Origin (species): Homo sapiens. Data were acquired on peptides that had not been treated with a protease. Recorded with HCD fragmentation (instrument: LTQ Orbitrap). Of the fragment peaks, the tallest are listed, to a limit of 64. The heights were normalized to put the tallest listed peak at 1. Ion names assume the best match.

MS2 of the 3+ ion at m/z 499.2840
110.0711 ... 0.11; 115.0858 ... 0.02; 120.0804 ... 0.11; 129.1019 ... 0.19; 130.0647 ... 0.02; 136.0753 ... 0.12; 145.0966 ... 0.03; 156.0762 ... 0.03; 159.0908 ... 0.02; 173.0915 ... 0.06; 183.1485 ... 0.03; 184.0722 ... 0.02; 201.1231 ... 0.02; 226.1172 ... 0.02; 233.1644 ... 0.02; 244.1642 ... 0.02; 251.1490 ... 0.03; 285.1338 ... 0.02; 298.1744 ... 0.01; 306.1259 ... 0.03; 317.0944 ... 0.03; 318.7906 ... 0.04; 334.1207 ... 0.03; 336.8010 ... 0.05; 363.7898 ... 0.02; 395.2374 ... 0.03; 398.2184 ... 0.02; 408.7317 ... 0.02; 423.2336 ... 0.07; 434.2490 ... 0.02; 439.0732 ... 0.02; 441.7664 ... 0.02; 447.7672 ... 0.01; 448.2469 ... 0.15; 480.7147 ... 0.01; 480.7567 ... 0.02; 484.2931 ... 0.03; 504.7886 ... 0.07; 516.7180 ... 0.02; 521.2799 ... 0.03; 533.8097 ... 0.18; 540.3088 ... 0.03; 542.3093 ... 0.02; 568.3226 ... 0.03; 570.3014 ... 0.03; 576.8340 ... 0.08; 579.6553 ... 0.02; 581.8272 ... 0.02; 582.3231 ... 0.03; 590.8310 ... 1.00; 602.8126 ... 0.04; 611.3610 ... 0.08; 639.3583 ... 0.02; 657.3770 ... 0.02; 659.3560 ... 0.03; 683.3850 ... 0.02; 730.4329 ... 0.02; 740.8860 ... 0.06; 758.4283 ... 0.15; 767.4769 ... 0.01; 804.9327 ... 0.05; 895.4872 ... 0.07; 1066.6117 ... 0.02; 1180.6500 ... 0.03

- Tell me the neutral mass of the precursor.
  1494.830 Da, which is the difference m/z − 1.00728 multiplied by 3.

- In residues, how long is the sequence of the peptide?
  14 residues long.

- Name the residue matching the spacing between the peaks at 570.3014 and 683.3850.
  Taking the difference yields 113.0836, in agreement with leucine or isoleucine (L/I), residue mass 113.0841.

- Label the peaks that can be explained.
  173.0915 → b2 +TA
423.2336 → b4 +LH
570.3014 → b5 +F
683.3850 → b6 +L
1066.6117 → b10
533.8097 → b10^2+
1180.6500 → b11 +N
590.8310 → b11^2+
639.3583 → b12^2+ +P
201.1231 → y2-H2O
298.1744 → y3-H2O
582.3231 → y6-H2O
581.8272 → b11-H2O^2+
145.0966 → a2
395.2374 → a4
542.3093 → a5
251.1490 → int. LH
285.1338 → int. HF
398.2184 → int. LHF
110.0711 → imm H
120.0804 → imm F

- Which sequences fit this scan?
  {"TALHFLGRVANPLS": 0.99}

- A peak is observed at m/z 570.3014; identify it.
  Ion: b5. m/z: 570.3014. Corresponds to the first 5 residues (TALHF), charge 1+.

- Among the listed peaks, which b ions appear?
  b2, b4, b5, b6, b10, b11 and b12.

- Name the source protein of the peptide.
  Angiotensinogen (AGT, P01019), residues 461 to 474.